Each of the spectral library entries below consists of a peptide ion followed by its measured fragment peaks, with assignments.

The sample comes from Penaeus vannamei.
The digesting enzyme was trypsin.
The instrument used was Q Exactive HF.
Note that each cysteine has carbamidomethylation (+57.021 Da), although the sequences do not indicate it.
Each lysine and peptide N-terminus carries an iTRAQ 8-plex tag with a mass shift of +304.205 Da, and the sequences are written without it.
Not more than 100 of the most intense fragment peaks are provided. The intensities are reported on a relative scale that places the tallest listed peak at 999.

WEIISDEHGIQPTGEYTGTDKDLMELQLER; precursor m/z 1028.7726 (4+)
(1578.888, 40) <y10+>, (1484.774, 39) <b10+>, (1469.691, 39), (1400.705, 102)
(1399.740, 81), (1371.699, 60) <b9+>, (1314.659, 91) <b8+>, (1308.622, 41)
(1306.156, 156) <y20-NH3++>, (1305.665, 44) <y20-H2O++>, (1299.634, 39), (1269.963, 70)
(1264.619, 60), (1250.631, 531) <y19++>, (1241.624, 50) <y19-H2O++>, (1202.602, 68)
(1202.120, 41), (1177.602, 272) <b7+>, (1152.078, 61), (1151.594, 57) <y17++>
(1146.585, 70) <y9+>, (1127.558, 41), (1122.570, 62), (1058.552, 69) <y15++>
(1048.561, 236) <b6+>, (1031.554, 172) <y8+>, (1024.769, 96) <prec-NH3++++ iso1>, (1024.521, 68) <prec-NH3++++>
(1020.505, 46), (1015.969, 38), (999.000, 41) <b15++>, (979.502, 74)
(977.013, 52) <y14++>, (926.494, 63) <y13++>, (918.477, 82) <y7+>, (883.922, 45)
(871.450, 42), (846.502, 131) <b4+>, (843.469, 38), (806.917, 510) <b11++>
(798.414, 42) <b11-NH3++>, (792.921, 81), (789.945, 178) <y10++>, (787.432, 81) <y6+>
(751.902, 69), (751.405, 66), (742.887, 327) <b10++>, (733.417, 159) <b3+>
(728.891, 212), (686.346, 999) <b9++>, (685.846, 59), (677.340, 48) <b9-H2O++>
(672.350, 55), (659.398, 39), (658.328, 159), (657.835, 318) <b8++>
(643.835, 99), (620.333, 153) <b2+>, (565.273, 49), (545.306, 73) <y4+>
(491.291, 151) <b1+>, (463.295, 49) <a1+>, (451.314, 130), (436.233, 50) <int(HGIQ)>
(420.238, 55), (417.246, 62) <y3+>, (385.173, 42) <int(PTGE)>, (383.173, 43)
(329.145, 50), (324.127, 55), (305.209, 138), (304.162, 50) <y2+>
(270.181, 89), (267.109, 83) <int(EH)>, (253.079, 202), (249.099, 38) <int(EH-H2O)>
(229.116, 53) <int(DL)>, (223.201, 48), (221.194, 94), (219.193, 365)
(205.190, 48), (203.184, 80), (201.182, 400), (195.088, 59) <int(HG)>
(175.119, 274) <y1+>, (171.112, 50) <int(GI)>, (163.111, 94), (161.110, 36)
(159.092, 150) <imm(W)>, (157.097, 75), (147.110, 58), (145.110, 56)
(145.099, 196), (143.110, 46), (143.101, 113), (141.093, 79)
(136.076, 113) <imm(Y)>, (130.065, 63), (110.072, 491) <imm(H)>, (101.071, 48) <imm(Q)>
P(correct): 0.99